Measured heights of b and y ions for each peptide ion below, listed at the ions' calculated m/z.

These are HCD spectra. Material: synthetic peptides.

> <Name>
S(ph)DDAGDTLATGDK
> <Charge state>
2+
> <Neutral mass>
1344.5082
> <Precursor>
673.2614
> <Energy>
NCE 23
m/z	int	assignment
147.1128	30	y(1)
262.1397	40	y(2)
283.0326	80	b(2)
319.1612	190	y(3)
398.0595	240	b(3)
420.2089	280	y(4)
469.0966	110	b(4)
491.2460	280	y(5)
532.2487	40	y(11) 2+
604.3301	150	y(6)
641.1450	40	b(6)
705.3777	240	y(7)
820.4047	240	y(8)
877.4261	1000	y(9)
948.4633	470	y(10)
1063.4902	110	y(11)
END

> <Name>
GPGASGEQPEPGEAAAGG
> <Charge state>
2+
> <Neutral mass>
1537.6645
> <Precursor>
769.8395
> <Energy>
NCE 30
m/z	int	assignment
133.0608	70	y(2)
155.0815	130	b(2)
204.0979	100	y(3)
212.1030	100	b(3)
275.1350	90	y(4)
283.1401	130	b(4)
346.1721	100	y(5)
370.1721	130	b(5)
427.1936	50	b(6)
556.2361	130	b(7)
629.2889	830	y(8)
684.2947	520	b(8)
855.3843	210	y(10)
910.3901	1000	b(10)
1264.5441	80	b(14)
END

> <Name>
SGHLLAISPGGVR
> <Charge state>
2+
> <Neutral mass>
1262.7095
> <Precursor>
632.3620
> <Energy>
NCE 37
m/z	int	assignment
175.1190	150	y(1)
282.1197	1000	b(3)
395.2037	370	b(4)
485.2831	130	y(5)
508.2878	140	b(5)
560.3353	20	y(11) 2+
572.3151	230	y(6)
579.3250	90	b(6)
685.3992	280	y(7)
756.4363	620	y(8)
869.5203	790	y(9)
982.6044	350	y(10)
END

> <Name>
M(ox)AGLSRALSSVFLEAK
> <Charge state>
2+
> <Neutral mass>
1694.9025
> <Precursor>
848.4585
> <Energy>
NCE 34
m/z	int	assignment
147.1128	564	y(1)
218.1499	1000	y(2)
219.0798	129	b(2)
276.1013	48	b(3)
347.1925	323	y(3)
389.1853	48	b(4)
408.7234	48	b(8) 2+
452.2395	81	b(9) 2+
460.2766	210	y(4)
495.7555	97	b(10) 2+
545.2897	97	b(11) 2+
607.3450	226	y(5)
618.8239	145	b(12) 2+
703.3556	65	b(7)
774.9409	65	y(15) 2+
793.4454	48	y(7)
880.4775	65	y(8)
903.4717	48	b(9)
990.5037	226	b(10)
1089.5721	597	b(11)
1236.6405	452	b(12)
1307.7318	48	y(12)
1349.7246	161	b(13)
1478.7672	258	b(14)
1549.8043	65	b(15)
END

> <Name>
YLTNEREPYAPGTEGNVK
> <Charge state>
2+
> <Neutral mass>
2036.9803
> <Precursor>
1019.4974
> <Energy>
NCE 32
m/z	int	assignment
147.1128	170	y(1)
246.1812	150	y(2)
277.1547	80	b(2)
360.2242	70	y(3)
378.2024	20	b(3)
417.2456	300	y(4)
546.2882	100	y(5)
619.2960	20	b(10) 2+
621.2878	20	b(5)
647.3359	40	y(6)
704.3574	70	y(7)
709.3572	40	y(13) 2+
773.8784	20	y(14) 2+
777.3890	120	b(6)
801.4101	750	y(8)
830.8999	30	y(15) 2+
839.8890	20	b(15) 2+
872.4472	170	y(9)
881.4238	90	y(16) 2+
896.9105	10	b(16) 2+
906.4316	200	b(7)
937.9658	40	y(17) 2+
946.4447	50	b(17) 2+
1003.4843	40	b(8)
1035.5105	10	y(10)
1132.5634	150	y(11)
1166.5476	240	b(9)
1237.5848	1000	b(10)
1261.6060	30	y(12)
1334.6376	30	b(11)
1391.6591	50	b(12)
1417.7070	20	y(13)
1492.7067	50	b(13)
1546.7496	10	y(14)
1621.7493	110	b(14)
1678.7708	50	b(15)
1761.8402	20	y(16)
1792.8137	80	b(16)
1891.8821	30	b(17)
END

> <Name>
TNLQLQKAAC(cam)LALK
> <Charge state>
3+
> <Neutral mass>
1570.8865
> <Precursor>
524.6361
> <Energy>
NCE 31
m/z	int	assignment
147.1128	260	y(1)
216.0979	720	b(2)
260.1969	170	y(2)
329.1819	260	b(3)
331.2340	140	y(3)
437.7626	240	y(8) 2+
444.3181	90	y(4)
457.2405	60	b(4)
501.7919	90	y(9) 2+
558.3339	500	y(10) 2+
570.3246	40	b(5)
604.3487	240	y(5)
621.3372	10	b(11) 2+
622.3632	400	y(11) 2+
675.3858	360	y(6)
678.9052	1000	y(12) 2+
698.3832	20	b(6)
735.9267	360	y(13) 2+
746.4229	480	y(7)
874.5179	340	y(8)
1002.5765	130	y(9)
1115.6605	160	y(10)
END

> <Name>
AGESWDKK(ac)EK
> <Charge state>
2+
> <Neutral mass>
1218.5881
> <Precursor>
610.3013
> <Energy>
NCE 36
m/z	int	assignment
129.0659	680	b(2)
147.1128	370	y(1)
258.1085	390	b(3)
276.1554	170	y(2)
345.1405	160	b(4)
345.1951	20	y(5) 2+
438.2347	250	y(6) 2+
446.2609	870	y(3)
481.7507	840	y(7) 2+
531.2198	20	b(5)
546.2720	160	y(8) 2+
574.3559	790	y(4)
574.7828	560	y(9) 2+
646.2467	50	b(6)
689.3828	1000	y(5)
774.3417	20	b(7)
875.4622	520	y(6)
944.4472	130	b(8)
962.4942	580	y(7)
1073.4899	80	b(9)
1091.5367	70	y(8)
1148.5582	60	y(9)
END

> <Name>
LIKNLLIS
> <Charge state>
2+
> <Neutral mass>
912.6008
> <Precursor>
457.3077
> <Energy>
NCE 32
m/z	int	assignment
106.0499	300	y(1)
219.1339	410	y(2)
227.1754	270	b(2)
291.7023	60	b(5) 2+
355.2704	60	b(3)
469.3133	890	b(4)
582.3973	1000	b(5)
687.4399	260	y(6)
695.4814	890	b(6)
800.5240	70	y(7)
END

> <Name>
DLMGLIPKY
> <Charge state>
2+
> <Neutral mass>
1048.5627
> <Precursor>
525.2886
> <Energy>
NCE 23
m/z	int	assignment
182.0812	90	y(1)
229.1183	750	b(2)
310.1761	70	y(2)
360.1588	180	b(3)
407.2289	1000	y(3)
411.2331	470	y(7) 2+
417.1802	160	b(4)
434.7517	10	b(8) 2+
467.7751	20	y(8) 2+
520.3130	350	y(4)
530.2643	360	b(5)
633.3970	110	y(5)
643.3484	260	b(6)
690.4185	900	y(6)
740.4011	10	b(7)
821.4590	780	y(7)
END

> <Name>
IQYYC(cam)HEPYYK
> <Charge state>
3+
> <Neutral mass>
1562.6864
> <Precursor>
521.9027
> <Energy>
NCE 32
m/z	int	assignment
147.1128	695	y(1)
242.1499	474	b(2)
310.1761	558	y(2)
405.2133	53	b(3)
418.7005	84	y(6) 2+
498.7158	568	y(7) 2+
570.2922	1000	y(4)
580.2475	421	y(8) 2+
661.7792	874	y(9) 2+
699.3348	211	y(5)
725.8085	158	y(10) 2+
836.3937	316	y(6)
996.4244	379	y(7)
1159.4877	221	y(8)
END

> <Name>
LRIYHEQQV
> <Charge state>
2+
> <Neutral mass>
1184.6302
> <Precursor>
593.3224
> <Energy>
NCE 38
m/z	int	assignment
118.0863	70	y(1)
246.1448	70	y(2)
270.1924	240	b(2)
342.2030	730	b(5) 2+
383.2765	100	b(3)
406.7243	620	b(6) 2+
470.7536	680	b(7) 2+
534.7829	90	b(8) 2+
546.3398	610	b(4)
640.3049	30	y(5)
683.3987	1000	b(5)
812.4413	760	b(6)
940.4999	240	b(7)
END

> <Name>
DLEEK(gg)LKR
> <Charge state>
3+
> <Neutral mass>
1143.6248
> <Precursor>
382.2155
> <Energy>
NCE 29
m/z	int	assignment
175.1190	500	y(1)
208.6526	40	y(3) 2+
229.1183	250	b(2)
303.2139	410	y(2)
329.7216	270	y(4) 2+
394.2429	330	y(5) 2+
416.2980	470	y(3)
458.7642	1000	y(6) 2+
515.3062	140	y(7) 2+
658.4359	240	y(4)
787.4785	90	y(5)
916.5211	30	y(6)
END

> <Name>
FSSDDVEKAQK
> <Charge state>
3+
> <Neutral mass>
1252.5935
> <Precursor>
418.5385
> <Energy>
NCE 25
m/z	int	assignment
147.1128	50	y(1)
235.1077	80	b(2)
275.1714	20	y(2)
346.2085	50	y(3)
351.7109	30	y(6) 2+
409.2243	70	y(7) 2+
466.7378	90	y(8) 2+
474.3035	50	y(4)
510.2538	590	y(9) 2+
552.1936	30	b(5)
553.7698	1000	y(10) 2+
603.3461	110	y(5)
702.4145	40	y(6)
817.4414	50	y(7)
932.4683	40	y(8)
END